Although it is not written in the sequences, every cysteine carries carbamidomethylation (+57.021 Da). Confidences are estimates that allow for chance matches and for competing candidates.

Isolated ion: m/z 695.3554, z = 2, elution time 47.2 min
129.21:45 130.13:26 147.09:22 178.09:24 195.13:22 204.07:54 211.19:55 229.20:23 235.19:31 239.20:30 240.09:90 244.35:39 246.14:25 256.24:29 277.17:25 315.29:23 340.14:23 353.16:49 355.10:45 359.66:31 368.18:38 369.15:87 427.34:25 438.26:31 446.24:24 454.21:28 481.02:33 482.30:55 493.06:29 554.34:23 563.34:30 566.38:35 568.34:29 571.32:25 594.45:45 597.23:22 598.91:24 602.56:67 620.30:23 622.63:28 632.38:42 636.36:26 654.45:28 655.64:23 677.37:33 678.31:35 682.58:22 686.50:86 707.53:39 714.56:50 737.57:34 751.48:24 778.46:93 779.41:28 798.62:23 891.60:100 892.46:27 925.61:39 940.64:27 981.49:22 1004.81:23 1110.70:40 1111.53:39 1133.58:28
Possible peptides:
  QQELLAAM[Oxidation]DQVK, near certain, 99%
Modified residues: oxidation on M8; Formula: C58H100N16O21S; Theoretical neutral mass: 1388.6970 Da; Mass error: -0.5 ppm; Explained intensity: 35%; Backbone bonds with an ion: 8 of 11; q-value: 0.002; Protein: Probable manganese-dependent inorganic pyrophosphatase (ppaC, Q9RRB7); Taxon: Deinococcus radiodurans; Measured neutral mass: 1388.696 Da; Order taken from the database: M8-Q10
Fragment assignments: y1-H2O+ = 129.21, y1+ = 147.09, a2+ = 229.20, b2-H2O+ = 239.20, y2+ = 246.14, b3-H2O+ = 368.18, b3-NH3+ = 369.15, b4-NH3+ = 482.30, b5-H2O+ = 594.45, y5+ = 636.36, parent-H2O++ = 686.50, y6+ = 707.53, y7+ = 778.46, y7+ isotope = 779.41, y8+ = 891.60, y8+ isotope = 892.46, y9+ = 1004.81, y10+ = 1133.58

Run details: The protease used was trypsin. Fragmentation by HCD. Fragment masses are of low resolution, good to about 0.5 m/z.